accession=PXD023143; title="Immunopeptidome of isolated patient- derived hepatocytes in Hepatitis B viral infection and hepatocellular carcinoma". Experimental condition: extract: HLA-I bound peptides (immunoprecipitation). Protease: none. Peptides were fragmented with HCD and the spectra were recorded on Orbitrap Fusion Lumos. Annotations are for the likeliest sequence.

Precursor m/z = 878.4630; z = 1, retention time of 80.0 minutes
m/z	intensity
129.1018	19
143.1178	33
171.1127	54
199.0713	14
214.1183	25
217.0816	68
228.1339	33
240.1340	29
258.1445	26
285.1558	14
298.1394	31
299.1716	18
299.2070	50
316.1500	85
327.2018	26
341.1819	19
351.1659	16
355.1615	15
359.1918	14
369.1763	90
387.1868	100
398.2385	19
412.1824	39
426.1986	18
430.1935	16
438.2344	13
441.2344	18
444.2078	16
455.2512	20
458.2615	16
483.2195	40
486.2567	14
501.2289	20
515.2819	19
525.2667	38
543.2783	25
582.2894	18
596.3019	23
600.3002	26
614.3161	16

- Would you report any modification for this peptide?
  No, there is none to report.

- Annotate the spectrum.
    171.1127 b2 +AV
  258.1445 b3 +S
  387.1868 b4 +E
  486.2567 b5 +V
  543.2783 b6 +G
  600.3002 b7 +G
  369.1763 b4-H2O
  525.2667 b6-H2O
  582.2894 b7-H2O
  143.1178 a2
  359.1918 a4
  458.2615 a5
  515.2819 a6
  214.1183 internal-VGG
  228.1339 internal-GGL
  298.1394 internal-VSE-H2O
  316.1500 internal-VSE
  327.2018 internal-VGGL

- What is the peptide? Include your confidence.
  AVSEVGGLF - very high

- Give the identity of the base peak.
  The ion b4 gives the peak at m/z 387.1868; it corresponds to the first 4 residues (AVSE), charge 1+.

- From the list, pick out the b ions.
  b2, b3, b4, b5, b6 and b7.